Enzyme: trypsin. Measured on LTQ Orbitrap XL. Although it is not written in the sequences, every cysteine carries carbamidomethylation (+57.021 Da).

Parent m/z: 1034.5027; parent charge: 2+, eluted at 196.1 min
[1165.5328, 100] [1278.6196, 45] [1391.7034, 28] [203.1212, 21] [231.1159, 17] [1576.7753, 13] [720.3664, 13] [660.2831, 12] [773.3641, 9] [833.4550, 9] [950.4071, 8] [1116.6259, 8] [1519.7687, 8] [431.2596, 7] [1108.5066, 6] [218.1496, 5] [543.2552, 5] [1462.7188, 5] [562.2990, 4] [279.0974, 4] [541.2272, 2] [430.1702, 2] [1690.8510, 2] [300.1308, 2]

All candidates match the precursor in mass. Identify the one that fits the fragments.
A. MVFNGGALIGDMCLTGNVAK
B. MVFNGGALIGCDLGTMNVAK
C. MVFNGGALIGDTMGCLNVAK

MVFNGGALIGCDLGTMNVAK, choice B. b and y ion matches: 11 for A, 14 for B and 11 for C.

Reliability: 99%
Interpreted peaks:
y2: 218.1496
y4: 431.2596
y5: 562.2990
y7: 720.3664
y8: 833.4550
y10: 1108.5066
y11: 1165.5328
y12: 1278.6196
y13: 1391.7034
y14: 1462.7188
y15: 1519.7687
y16: 1576.7753
y17: 1690.8510
b2: 231.1159
b7-NH3: 660.2831
b8-NH3: 773.3641
a2: 203.1212
int(NGGA): 300.1308